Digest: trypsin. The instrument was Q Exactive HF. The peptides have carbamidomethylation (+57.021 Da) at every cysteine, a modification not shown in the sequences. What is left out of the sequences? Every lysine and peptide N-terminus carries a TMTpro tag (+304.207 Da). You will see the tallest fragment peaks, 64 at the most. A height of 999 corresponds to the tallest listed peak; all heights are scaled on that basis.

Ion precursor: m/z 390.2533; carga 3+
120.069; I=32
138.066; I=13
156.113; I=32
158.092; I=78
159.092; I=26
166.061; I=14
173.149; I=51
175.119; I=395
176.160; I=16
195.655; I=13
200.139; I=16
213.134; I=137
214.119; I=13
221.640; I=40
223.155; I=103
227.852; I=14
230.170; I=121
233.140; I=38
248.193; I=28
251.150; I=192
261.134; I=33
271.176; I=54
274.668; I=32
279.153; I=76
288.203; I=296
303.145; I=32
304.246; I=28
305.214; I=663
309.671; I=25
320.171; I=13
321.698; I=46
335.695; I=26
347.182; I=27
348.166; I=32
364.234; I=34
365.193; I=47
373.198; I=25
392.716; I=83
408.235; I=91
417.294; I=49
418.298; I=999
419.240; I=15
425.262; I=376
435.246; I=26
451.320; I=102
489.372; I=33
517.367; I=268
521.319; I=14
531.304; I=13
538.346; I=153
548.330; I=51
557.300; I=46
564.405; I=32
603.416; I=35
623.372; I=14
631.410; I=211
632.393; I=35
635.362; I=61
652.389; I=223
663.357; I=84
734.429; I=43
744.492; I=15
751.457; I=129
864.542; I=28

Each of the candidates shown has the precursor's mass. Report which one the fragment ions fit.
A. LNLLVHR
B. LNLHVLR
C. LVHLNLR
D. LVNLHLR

The answer is D. The matched b and y ions number 3 for A, 4 for B, 6 for C and 11 for D.

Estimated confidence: high
What each peak is: {"418.298": "b1", "305.214": "tag ion", "175.119": "y1", "425.262": "y3", "288.203": "y2", "517.367": "b2", "652.389": "y5", "631.410": "b3", "251.150": "int LH", "538.346": "y4", "213.134": "y3^2", "751.457": "y6", "223.155": "int LH-CO", "408.235": "y3-NH3", "158.092": "y1-NH3", "635.362": "y5-NH3", "271.176": "y2-NH3", "365.193": "int NLH", "734.429": "y6-NH3", "603.416": "a3", "364.234": "int LHL", "489.372": "a2", "744.492": "b4", "521.319": "y4-NH3", "214.119": "int VN"}